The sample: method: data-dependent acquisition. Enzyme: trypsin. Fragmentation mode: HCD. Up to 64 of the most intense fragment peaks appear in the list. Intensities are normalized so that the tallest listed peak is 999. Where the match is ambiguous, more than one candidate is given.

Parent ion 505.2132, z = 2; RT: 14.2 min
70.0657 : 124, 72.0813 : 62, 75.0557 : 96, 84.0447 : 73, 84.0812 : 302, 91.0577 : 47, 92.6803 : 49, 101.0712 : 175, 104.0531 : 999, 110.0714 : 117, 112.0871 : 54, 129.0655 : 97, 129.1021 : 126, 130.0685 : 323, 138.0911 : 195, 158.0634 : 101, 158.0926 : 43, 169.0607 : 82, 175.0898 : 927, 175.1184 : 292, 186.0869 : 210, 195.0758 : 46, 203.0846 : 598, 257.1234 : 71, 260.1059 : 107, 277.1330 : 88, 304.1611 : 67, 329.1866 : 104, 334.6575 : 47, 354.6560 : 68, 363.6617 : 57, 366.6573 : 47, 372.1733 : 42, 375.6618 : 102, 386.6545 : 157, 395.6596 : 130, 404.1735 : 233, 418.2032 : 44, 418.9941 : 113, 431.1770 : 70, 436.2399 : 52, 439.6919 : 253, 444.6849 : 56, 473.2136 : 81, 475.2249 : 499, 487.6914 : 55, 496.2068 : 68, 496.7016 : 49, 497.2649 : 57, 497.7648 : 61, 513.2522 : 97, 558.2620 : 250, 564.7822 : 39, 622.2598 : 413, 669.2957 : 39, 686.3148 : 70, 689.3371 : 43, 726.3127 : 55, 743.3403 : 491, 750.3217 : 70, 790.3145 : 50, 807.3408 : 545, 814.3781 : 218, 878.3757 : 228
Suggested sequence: MAGQM(+15.99)GNER
Probability correct: 99%
Modifications: oxidation on M5; Elemental formula: C37H64N14O15S2; Calculated monoisotopic mass: 1008.4117 Da; Share of listed intensity explained: 72%; Cleavages seen: 8 of 8; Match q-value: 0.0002
Identified fragments:
84.0447	E-H2O immonium
101.0712	Q immonium
104.0531	M immonium
112.0871	R-NH3 immonium
129.0655	internal AG
158.0926	y1-NH3+
175.0898	a2+
175.1184	y1+
186.0869	internal GQ
203.0846	b2+
257.1234	internal AGQ
260.1059	b3+
304.1611	y2+
366.6573	y6-H2O++
372.1733	y7-CH4SO++
375.6618	y6++
395.6596	y7-NH3++
404.1735	y7++
418.2032	y3+
431.1770	y8-NH3++
439.6919	y8++
473.2136	precursor-CH4SO++
475.2249	y4+
496.2068	precursor-H2O++
496.7016	precursor-NH3++
558.2620	y5-CH4SO+
622.2598	y5+
743.3403	y7-CH4SO+
750.3217	y6+
790.3145	y7-NH3+
807.3408	y7+
814.3781	y8-CH4SO+
878.3757	y8+